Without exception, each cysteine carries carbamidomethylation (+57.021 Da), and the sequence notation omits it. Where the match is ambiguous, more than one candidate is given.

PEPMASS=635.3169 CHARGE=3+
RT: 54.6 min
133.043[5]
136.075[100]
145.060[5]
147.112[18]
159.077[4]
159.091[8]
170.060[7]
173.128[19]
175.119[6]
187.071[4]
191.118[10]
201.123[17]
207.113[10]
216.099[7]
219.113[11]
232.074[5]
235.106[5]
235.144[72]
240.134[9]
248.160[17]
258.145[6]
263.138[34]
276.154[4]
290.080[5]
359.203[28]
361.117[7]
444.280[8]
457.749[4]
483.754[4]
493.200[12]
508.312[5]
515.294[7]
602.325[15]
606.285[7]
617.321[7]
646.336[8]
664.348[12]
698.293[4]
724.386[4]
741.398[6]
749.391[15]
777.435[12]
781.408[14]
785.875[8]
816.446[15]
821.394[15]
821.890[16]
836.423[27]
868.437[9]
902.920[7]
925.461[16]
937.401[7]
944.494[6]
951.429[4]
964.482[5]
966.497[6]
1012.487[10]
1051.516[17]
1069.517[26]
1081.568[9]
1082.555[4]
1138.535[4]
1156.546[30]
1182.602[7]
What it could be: {"VYACEVTHQGLSS(fo)PVTK": "45%", "VYACEVTHQGLS(fo)SPVTK": "40%"}
These differ only in where the modification sits.
Observed mass: 1902.929 Da
Peaks accounted for for the leading candidate: 136.075: Imm-Y | 235.144: a2 | 263.138: b2 | 147.112: y1 | 248.160: y2 | 821.890: y15^2+ 13C | 816.446: y8 | 821.394: y15^2+ | 240.134: internal-GLS-H2O | 1081.568: y10 | 785.875: y14^2+ | 444.280: y4 | 646.336: y6 | 1182.602: y11 | 361.117: internal-ACE | 902.920: y16^2+ | 944.494: y9 | 258.145: internal-GLS | 133.043: Imm-C(cam)

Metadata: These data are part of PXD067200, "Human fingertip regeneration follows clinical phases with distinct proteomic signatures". The material is from Homo sapiens. Conditions of this sample: material: wound fluid; clinical group: fingertip amputation wound; treatment: silicone finger cap. Cleaved with trypsin. Run on Q Exactive HF.